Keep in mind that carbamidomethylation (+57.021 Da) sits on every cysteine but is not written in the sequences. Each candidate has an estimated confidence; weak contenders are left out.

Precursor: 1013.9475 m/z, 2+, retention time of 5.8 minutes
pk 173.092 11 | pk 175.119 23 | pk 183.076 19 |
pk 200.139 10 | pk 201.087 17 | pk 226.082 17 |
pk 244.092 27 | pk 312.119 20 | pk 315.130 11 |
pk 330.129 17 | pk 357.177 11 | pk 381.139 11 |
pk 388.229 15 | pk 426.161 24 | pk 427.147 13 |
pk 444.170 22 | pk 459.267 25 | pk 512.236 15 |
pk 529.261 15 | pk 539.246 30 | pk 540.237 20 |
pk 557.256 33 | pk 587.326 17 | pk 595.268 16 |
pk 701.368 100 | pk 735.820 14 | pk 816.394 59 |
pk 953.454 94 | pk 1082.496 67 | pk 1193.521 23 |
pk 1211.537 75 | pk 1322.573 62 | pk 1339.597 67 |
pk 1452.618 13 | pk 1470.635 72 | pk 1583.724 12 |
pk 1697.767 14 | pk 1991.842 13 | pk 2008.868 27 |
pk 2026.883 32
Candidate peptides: {"EAENLMQEEHDNQANVR": 0.99}
Modified residues: none
Formula: C80H127N27O33S
Mass error: -0.3 ppm
Share of listed intensity explained: 91%
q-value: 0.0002
Order not fixed by the main ion series: E1-A2, N15-V16
Fragment ions: a2 = 173.092; y1 = 175.119; b2-H2O = 183.076; b2 = 201.087; internal EN-H2O = 226.082; internal EN = 244.092; b3-H2O = 312.119; internal AEN = 315.130; b3 = 330.129; internal ENL = 357.177; y3 = 388.229; b4-H2O = 426.161; b4-NH3 = 427.147; b4 = 444.170; y4 = 459.267; a5 = 529.261; b5-H2O = 539.246; b5 = 557.256; y5 = 587.326; y6 = 701.368; y12 2+ = 735.820; y7 = 816.394; y8 = 953.454; y9 = 1082.496; y10-H2O = 1193.521; y10 = 1211.537; y11-NH3 = 1322.573; y11 = 1339.597; y12-H2O = 1452.618; y12 = 1470.635; y13 = 1583.724; y14 = 1697.767; precursor = 2026.883

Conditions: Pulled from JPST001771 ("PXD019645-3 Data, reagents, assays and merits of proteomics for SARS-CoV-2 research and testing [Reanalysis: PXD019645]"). Conditions of this sample: material: cells. Enzyme used for proteolysis: trypsin. For these measurements the instrument was Orbitrap Fusion Lumos.